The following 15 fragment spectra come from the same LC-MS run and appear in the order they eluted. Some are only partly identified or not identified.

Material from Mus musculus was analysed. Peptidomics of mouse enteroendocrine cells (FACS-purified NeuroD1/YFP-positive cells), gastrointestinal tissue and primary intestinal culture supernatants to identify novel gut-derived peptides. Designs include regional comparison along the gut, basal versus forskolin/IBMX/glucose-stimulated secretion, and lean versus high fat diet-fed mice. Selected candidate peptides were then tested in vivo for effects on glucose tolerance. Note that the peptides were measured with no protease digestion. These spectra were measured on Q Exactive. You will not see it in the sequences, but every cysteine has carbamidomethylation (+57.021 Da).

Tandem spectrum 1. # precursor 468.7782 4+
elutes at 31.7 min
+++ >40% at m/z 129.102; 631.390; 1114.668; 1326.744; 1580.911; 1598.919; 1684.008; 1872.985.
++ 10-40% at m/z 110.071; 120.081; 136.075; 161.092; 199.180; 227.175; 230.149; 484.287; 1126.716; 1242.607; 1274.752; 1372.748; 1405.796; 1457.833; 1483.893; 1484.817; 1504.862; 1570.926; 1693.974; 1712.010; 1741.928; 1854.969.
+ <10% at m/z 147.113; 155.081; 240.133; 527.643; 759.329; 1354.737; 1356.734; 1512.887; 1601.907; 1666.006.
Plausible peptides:
1) LITKAVAASKERSGVSLAA, uncertain
Identified fragments: {"161.092": "y2", "199.180": "a2", "227.175": "b2", "1570.926": "a16", "1580.911": "b16-H2O", "1598.919": "b16", "1684.008": "a17", "1693.974": "b17-H2O", "1712.010": "b17"}

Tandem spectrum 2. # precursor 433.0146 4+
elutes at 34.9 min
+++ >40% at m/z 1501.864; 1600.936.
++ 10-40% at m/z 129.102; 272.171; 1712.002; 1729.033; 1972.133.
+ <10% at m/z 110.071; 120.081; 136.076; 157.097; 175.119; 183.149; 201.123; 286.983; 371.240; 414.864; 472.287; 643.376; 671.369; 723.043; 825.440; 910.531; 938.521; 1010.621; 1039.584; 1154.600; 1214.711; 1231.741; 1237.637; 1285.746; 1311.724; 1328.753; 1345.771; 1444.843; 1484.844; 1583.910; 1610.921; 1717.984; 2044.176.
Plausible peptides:
1) KVGVNGFGRIGRLVTR, probable
Molecular formula: C76H133N27O19
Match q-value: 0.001
Stretches of unproven order: G6-T15
Identified fragments: {"120.081": "F immonium", "129.102": "int. VG-CO", "157.097": "int. VG", "175.119": "y1", "201.123": "int. VT", "1010.621": "y9-NH3", "1214.711": "y11-NH3", "1231.741": "y11", "1328.753": "y12-NH3", "1345.771": "y12", "1444.843": "y13", "1484.844": "y14-NH3", "1501.864": "y14", "1583.910": "y15-NH3", "1600.936": "y15", "1729.033": "precursor"}

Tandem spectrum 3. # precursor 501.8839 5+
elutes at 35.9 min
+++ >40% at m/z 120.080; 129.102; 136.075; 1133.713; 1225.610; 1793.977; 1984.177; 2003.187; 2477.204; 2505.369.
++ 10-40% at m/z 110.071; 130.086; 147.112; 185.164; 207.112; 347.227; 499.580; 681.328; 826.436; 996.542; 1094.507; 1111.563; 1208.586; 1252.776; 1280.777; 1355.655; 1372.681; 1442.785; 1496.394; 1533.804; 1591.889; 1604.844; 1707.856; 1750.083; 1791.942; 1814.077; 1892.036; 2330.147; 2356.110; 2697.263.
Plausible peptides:
1) VKAHGKKVITAFNDGLNHLDSLK, probable
Molecular formula: C112H185N33O32
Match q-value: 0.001
Stretches of unproven order: V1-A11, G15-L16, H18-D20, S21-L22
Identified fragments: {"110.071": "H immonium", "120.080": "F immonium", "129.102": "y1-H2O", "130.086": "y1-NH3", "147.112": "y1", "347.227": "y3", "826.436": "y7", "996.542": "y9", "1111.563": "y10", "1133.713": "b11", "1208.586": "y11-NH3", "1225.610": "y11", "1252.776": "a12", "1280.777": "b12", "1355.655": "y12-NH3", "1372.681": "y12", "1793.977": "b17", "2505.369": "precursor"}

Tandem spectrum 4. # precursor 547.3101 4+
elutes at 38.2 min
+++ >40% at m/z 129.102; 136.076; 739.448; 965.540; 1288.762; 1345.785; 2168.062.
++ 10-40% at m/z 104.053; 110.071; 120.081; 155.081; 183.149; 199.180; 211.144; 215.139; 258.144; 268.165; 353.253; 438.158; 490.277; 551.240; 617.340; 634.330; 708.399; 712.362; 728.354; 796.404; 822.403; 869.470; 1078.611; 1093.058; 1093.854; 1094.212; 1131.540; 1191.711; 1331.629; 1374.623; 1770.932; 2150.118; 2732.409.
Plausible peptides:
1) LEKDNQLGPLLPEPKQKPAA, probable
Molecular formula: C98H164N26O30
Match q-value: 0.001
From protein: Proline-rich acidic protein 1 (Prap1, Q80XD8)
Stretches of unproven order: L1-Q6, P12-E13, P14-K17, P18-A20
Identified fragments: {"215.139": "a2", "258.144": "y3", "268.165": "int. LGP", "708.399": "int. PEPKQK", "728.354": "b6", "739.448": "y7", "965.540": "y9", "1078.611": "y10", "1191.711": "y11", "1288.762": "y12", "1345.785": "y13"}

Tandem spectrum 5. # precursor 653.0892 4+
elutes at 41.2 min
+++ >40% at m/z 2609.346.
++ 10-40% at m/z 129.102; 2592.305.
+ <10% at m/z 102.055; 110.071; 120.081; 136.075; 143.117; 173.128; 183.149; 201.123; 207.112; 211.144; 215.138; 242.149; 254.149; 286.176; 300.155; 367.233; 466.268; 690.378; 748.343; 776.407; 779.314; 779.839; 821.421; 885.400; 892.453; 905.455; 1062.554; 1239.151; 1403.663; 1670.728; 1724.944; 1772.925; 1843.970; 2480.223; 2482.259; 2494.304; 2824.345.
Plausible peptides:
1) KGNFNYIEFTRILKHGAKDKDD, uncertain
Identified fragments: {"102.055": "E immonium", "110.071": "H immonium", "120.081": "F immonium", "136.075": "Y immonium", "748.343": "y7", "885.400": "y8", "1724.944": "b14", "1772.925": "y15", "1843.970": "b15-H2O", "2609.346": "precursor"}

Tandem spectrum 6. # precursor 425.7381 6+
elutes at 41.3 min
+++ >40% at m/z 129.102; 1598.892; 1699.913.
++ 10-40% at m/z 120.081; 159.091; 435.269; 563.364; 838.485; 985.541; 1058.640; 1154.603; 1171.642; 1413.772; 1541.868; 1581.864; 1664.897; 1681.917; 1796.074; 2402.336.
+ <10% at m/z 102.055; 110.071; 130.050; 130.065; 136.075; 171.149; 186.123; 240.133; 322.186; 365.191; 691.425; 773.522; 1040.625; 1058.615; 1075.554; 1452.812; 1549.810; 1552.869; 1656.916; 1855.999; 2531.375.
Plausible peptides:
1) [+42.0106]-SEKFEVKDLNMKPGMSLKIKGK, uncertain
Identified fragments: {"102.055": "a1", "120.081": "F immonium", "129.102": "y1-H2O", "130.050": "b1", "186.123": "y2-H2O", "773.522": "y7", "1040.625": "y10-H2O", "1058.640": "y10", "2402.336": "y21-H2O"}

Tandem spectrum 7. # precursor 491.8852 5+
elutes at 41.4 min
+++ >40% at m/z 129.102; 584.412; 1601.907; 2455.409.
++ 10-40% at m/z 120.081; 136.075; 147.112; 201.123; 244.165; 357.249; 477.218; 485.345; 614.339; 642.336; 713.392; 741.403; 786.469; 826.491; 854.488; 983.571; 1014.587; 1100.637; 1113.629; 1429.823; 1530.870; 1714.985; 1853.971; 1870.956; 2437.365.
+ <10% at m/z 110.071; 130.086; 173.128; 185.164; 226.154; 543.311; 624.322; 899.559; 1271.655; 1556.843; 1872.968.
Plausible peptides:
1) THQKFVIATSTKVDISDVKIPK, secure
Molecular formula: C111H187N29O33
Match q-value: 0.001
From protein: Large ribosomal subunit protein eL6 (Rpl6, P47911)
Stretches of unproven order: T1-F5, S10-V13, S16-D17
Identified fragments: {"110.071": "H immonium", "120.081": "F immonium", "129.102": "y1-H2O", "130.086": "y1-NH3", "147.112": "y1", "173.128": "int. IS-CO", "201.123": "int. IS", "226.154": "y2-H2O", "244.165": "y2", "357.249": "y3", "485.345": "y4", "584.412": "y5", "614.339": "a5", "624.322": "b5-H2O", "642.336": "b5", "741.403": "b6", "786.469": "y7", "826.491": "a7", "854.488": "b7", "899.559": "y8", "1014.587": "y9", "1100.637": "y20-NH3++", "1429.823": "y13", "1530.870": "y14", "1556.843": "b14", "1601.907": "y15", "1714.985": "y16", "1853.971": "b17-H2O"}

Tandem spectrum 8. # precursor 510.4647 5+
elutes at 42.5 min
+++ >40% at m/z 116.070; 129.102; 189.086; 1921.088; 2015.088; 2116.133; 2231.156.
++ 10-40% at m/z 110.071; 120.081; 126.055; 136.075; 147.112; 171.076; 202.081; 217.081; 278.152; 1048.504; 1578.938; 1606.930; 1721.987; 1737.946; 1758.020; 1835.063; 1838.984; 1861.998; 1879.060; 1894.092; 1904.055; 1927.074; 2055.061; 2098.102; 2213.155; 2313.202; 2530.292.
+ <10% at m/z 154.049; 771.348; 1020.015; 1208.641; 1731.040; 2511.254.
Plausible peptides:
1) SETDTSLIRGLVLDHGARHPDMK, probable
Molecular formula: C107H178N34O36S
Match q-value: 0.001
From protein: T-complex protein 1 subunit zeta (Cct6a, P80317)
Stretches of unproven order: S1-E2, S6-D14, H15-D21
Identified fragments: {"110.071": "H immonium", "129.102": "y1-H2O", "147.112": "y1", "189.086": "a2", "217.081": "b2", "278.152": "y2", "1048.504": "y9", "2015.088": "y18", "2116.133": "y19", "2213.155": "y20-H2O", "2231.156": "y20"}

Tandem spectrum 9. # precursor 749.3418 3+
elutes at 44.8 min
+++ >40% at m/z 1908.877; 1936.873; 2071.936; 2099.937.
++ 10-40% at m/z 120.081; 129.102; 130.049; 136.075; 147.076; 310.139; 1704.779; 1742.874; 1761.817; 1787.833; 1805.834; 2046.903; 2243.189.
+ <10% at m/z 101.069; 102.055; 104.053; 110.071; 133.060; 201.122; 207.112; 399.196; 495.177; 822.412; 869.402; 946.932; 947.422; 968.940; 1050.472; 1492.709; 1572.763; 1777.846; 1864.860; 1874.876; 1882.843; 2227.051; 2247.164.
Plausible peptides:
1) AQYEDIANRSRAEAETMYQ, probable
Molecular formula: C93H144N28O35S
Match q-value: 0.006
From protein: Keratin, type II cytoskeletal 8 (Krt8, P11679)
Stretches of unproven order: A1-Q2, Y3-E15
Identified fragments: {"101.069": "Q immonium", "102.055": "E immonium", "104.053": "M immonium", "130.049": "y1-NH3", "136.075": "Y immonium", "147.076": "y1", "310.139": "y2", "968.940": "b17++", "1050.472": "b18++", "1704.779": "b15", "1777.846": "a16", "1787.833": "b16-H2O", "1805.834": "b16", "1908.877": "a17", "1936.873": "b17", "2046.903": "y17", "2071.936": "a18", "2099.937": "b18"}

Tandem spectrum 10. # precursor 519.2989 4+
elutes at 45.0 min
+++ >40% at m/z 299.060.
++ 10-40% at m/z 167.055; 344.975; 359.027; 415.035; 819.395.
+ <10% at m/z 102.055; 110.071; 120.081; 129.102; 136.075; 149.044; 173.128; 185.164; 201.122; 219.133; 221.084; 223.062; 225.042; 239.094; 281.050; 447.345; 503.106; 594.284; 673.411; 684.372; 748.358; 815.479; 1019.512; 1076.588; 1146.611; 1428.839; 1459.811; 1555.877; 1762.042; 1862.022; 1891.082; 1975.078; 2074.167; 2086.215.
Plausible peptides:
1) VLKKSNFEEALAAHKYLL, probable
Molecular formula: C97H156N24O26
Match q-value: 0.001
From protein: Protein disulfide-isomerase (P4hb, P09103)
Stretches of unproven order: K3-A10, H14-L18
Identified fragments: {"102.055": "E immonium", "110.071": "H immonium", "120.081": "F immonium", "136.075": "Y immonium", "185.164": "a2", "673.411": "y5", "815.479": "y7", "1146.611": "b10", "1862.022": "y16", "1975.078": "y17", "2074.167": "precursor"}

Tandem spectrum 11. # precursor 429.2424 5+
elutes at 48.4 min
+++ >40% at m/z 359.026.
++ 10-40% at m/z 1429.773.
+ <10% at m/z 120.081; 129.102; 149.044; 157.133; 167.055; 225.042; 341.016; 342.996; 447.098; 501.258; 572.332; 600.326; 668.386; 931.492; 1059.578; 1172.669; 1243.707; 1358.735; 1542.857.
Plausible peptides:
1) VRMNVLADALKSINNAEKR, probable
Molecular formula: C90H160N30O28S
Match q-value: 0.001
From protein: Small ribosomal subunit protein uS8 (Rps15a, P62245)
Stretches of unproven order: V1-N4, S12-R19
Identified fragments: {"120.081": "b2-NH3++", "501.258": "b4", "572.332": "a5", "600.326": "b5", "931.492": "y8", "1059.578": "y9", "1172.669": "y10", "1243.707": "y11", "1358.735": "y12", "1429.773": "y13", "1542.857": "y14"}

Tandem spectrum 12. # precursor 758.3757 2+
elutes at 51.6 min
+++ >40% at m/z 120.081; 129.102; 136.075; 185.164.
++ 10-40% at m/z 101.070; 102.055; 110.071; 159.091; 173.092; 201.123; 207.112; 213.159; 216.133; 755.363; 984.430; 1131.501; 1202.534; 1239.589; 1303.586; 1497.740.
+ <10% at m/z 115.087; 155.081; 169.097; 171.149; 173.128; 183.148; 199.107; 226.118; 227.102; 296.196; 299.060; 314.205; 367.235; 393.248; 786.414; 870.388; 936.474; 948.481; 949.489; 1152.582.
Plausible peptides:
1) VITAFNDGLNHLDS, probable
Molecular formula: C66H102N18O23
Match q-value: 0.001
Stretches of unproven order: V1-I2, G8-S14
Identified fragments: {"110.071": "H immonium", "120.081": "F immonium", "155.081": "int. TA-H2O", "173.092": "int. TA", "185.164": "a2", "213.159": "b2", "296.196": "b3-H2O", "314.205": "b3", "367.235": "b4-H2O", "755.363": "y7", "870.388": "y8", "984.430": "y9", "1131.501": "y10", "1202.534": "y11", "1303.586": "y12"}

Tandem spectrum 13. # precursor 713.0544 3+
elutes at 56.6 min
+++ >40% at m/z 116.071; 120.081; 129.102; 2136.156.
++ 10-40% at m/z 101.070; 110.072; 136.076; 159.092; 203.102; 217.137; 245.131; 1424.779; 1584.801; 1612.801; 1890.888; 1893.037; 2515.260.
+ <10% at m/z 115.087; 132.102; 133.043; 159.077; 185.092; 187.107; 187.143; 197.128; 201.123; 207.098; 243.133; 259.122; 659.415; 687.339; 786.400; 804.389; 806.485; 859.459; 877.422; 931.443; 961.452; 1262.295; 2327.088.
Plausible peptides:
1) MLSAEEKAAVTSLFAKVKVD, uncertain
Identified fragments: {"120.081": "F immonium", "217.137": "a2", "245.131": "b2", "659.415": "y6", "806.485": "y7", "859.459": "y16-NH3++", "931.443": "b9", "1893.037": "y18"}

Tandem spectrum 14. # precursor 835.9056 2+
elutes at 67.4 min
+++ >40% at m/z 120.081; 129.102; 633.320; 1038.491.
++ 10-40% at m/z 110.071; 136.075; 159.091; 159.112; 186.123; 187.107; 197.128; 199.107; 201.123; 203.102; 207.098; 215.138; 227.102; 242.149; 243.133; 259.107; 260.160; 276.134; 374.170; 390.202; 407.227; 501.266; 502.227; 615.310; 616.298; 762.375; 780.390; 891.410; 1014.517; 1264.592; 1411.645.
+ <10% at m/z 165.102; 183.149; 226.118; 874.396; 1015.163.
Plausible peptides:
1) TGKDVNFEFPEFQL, secure
Molecular formula: C78H111N17O24
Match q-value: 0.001
From protein: Small ribosomal subunit protein eS7 (Rps7, P62082)
Stretches of unproven order: T1-V5, P10-E11, Q13-L14
Identified fragments: {"120.081": "F immonium", "186.123": "int. GK", "199.107": "int. PE-CO", "227.102": "int. PE", "242.149": "y2-H2O", "243.133": "y2-NH3", "260.160": "y2", "276.134": "int. FQ", "374.170": "int. EFP", "390.202": "y3-NH3", "407.227": "y3", "501.266": "b5", "502.227": "int. PEFQ", "615.310": "b6", "616.298": "y5-NH3", "633.320": "y5", "762.375": "b7", "780.390": "y6", "874.396": "b8-NH3", "891.410": "b8", "1038.491": "b9", "1264.592": "b11", "1411.645": "b12"}

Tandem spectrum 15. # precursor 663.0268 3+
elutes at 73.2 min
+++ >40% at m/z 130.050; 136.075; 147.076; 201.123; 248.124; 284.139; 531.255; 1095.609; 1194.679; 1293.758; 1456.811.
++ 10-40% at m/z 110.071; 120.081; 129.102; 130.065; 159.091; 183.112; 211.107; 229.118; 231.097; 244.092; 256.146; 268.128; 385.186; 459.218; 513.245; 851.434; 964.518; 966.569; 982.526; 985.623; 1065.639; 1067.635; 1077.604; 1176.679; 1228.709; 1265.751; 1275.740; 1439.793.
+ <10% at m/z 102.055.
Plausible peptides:
1) EVGGEALGRLLVVYPWTQ, probable
Molecular formula: C92H143N23O26
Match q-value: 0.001
Stretches of unproven order: E1-V2, G3-L10, P15-W16
Identified fragments: {"102.055": "a1", "130.050": "y1-NH3", "136.075": "Y immonium", "147.076": "y1", "159.091": "W immonium", "201.123": "a2", "211.107": "b2-H2O", "229.118": "b2", "231.097": "y2-NH3", "244.092": "int. GGE", "248.124": "y2", "256.146": "int. PW-CO", "268.128": "b3-H2O", "284.139": "int. PW", "385.186": "int. PWT", "513.245": "y4-H2O", "531.255": "y4", "851.434": "b9-H2O", "964.518": "b10-H2O", "982.526": "b10", "1077.604": "b11-H2O", "1095.609": "b11", "1176.679": "b12-H2O", "1194.679": "b12", "1265.751": "a13", "1275.740": "b13-H2O", "1293.758": "b13", "1439.793": "b14-NH3", "1456.811": "b14"}